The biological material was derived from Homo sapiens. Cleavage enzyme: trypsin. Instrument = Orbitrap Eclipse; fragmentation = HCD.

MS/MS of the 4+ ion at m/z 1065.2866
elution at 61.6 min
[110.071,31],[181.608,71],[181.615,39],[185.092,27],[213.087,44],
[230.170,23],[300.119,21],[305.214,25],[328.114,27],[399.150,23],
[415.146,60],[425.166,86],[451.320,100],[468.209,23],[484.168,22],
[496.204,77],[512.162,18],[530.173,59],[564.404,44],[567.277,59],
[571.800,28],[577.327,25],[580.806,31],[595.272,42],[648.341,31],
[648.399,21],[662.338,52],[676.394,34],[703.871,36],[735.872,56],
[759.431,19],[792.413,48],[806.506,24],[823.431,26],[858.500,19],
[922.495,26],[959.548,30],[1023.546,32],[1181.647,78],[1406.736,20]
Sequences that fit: {"(tmtpro)-GTNVM(ox)VTHYFLPPDDAVPSDDDLGTVPDYNQLK(tmtpro)": "90%"}
Formula: C177[13C]14H291N41[15N]4O62S | Monoisotopic mass: 4257.1073 Da | Bond coverage: 13 of 32 | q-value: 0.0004 | Species: Homo sapiens | Order not shown by the fragments: G1-N3, P12-V26, P27-Y29, N30-Q31
Ions assigned: imm(H) at 110.071 | internal-PS at 185.092 | internal-PD at 213.087 | internal-PSD at 300.119 | cleaved tag at 305.214 | internal-PDD at 328.114 | internal-PDDA at 399.150 | internal-PSDD at 415.146 | internal-PPDD at 425.166 | y1 at 451.320 | internal-PPDDA at 496.204 | internal-PSDDD at 530.173 | y2 at 564.404 | b8-H2O 2+ at 571.800 | b3 at 577.327 | b8 2+ at 580.806 | internal-PPDDAV at 595.272 | a4 at 648.399 | b9 2+ at 662.338 | b4 at 676.394 | b10 2+ at 735.872 | b5-CH4SO at 759.431 | b11 2+ at 792.413 | y4 at 806.506 | b5 at 823.431 | b6-CH4SO at 858.500 | b6 at 922.495 | b7-CH4SO at 959.548 | b7 at 1023.546 | y7 at 1181.647 | b10-CH4SO at 1406.736